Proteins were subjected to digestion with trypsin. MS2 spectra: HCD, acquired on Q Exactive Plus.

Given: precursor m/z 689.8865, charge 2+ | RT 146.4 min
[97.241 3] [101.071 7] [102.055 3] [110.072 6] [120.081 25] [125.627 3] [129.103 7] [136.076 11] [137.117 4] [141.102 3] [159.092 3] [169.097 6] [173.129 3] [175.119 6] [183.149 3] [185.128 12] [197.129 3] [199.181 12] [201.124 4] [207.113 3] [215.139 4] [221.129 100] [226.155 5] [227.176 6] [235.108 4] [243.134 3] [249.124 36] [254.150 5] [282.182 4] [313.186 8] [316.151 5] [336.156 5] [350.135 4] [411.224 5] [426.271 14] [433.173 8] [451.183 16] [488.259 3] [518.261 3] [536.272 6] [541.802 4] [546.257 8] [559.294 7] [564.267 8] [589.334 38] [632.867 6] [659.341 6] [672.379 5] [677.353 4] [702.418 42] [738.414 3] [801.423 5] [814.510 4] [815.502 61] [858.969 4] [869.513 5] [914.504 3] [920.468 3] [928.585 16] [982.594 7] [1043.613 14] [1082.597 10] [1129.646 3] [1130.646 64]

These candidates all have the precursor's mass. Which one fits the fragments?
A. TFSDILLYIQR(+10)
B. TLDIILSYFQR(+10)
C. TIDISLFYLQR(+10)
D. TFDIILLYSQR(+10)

A, namely TFSDILLYIQR(+10). Matched fragment ions of the b and y series: 14 for A, 3 for B, 5 for C and 4 for D.

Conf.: 99%
What each peak is: y1 = 185.128, y2 = 313.186, y3 = 426.271, y4 = 589.334, y5 = 702.418, y6 = 815.502, y7 = 928.585, y8 = 1043.613, y9 = 1130.646, b2 = 249.124, b3 = 336.156, b4 = 451.183, b5 = 564.267, b6 = 677.353, b4-H2O = 433.173, b5-H2O = 546.257, b6-H2O = 659.341, a2 = 221.129, a5 = 536.272, int. IL-CO = 199.181, int. FS-CO = 207.113, int. IL = 227.176, int. FS = 235.108, int. SDI = 316.151, int. FSD = 350.135, imm. Q = 101.071, imm. F = 120.081, imm. Y = 136.076